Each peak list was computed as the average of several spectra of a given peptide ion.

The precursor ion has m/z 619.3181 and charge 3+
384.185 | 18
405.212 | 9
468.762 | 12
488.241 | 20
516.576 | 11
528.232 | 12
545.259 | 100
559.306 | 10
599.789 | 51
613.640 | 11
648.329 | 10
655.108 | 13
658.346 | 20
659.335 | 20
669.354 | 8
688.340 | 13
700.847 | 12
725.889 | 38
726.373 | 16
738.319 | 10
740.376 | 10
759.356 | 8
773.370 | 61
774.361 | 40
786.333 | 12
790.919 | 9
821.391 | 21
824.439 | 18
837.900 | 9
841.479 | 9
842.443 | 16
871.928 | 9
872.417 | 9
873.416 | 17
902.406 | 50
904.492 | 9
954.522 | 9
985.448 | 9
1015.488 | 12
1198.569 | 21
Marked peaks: 488.241 y4; 545.259 y5; 658.346 y6; 773.370 y7; 902.406 y8; 1015.488 y9; 821.391 y15^2; 871.928 y16^2; 669.354 b6; 740.376 b7; 954.522 b9; 1198.569 b11; 599.789 b11^2; 384.185 y3-17; 528.232 y5-17; 468.762 b9-18^2; 613.640 precursor-17^3; 774.361 y7 M+1; 872.417 y16^2 M+1
What it could be:
1. LTN[+0.9840]KPNATIEDIGSPER (50%)
2. LTNKPN[+0.9840]ATIEDIGSPER (50%)

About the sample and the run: Sample source (organism): Zea mays. Fragmentation | CID.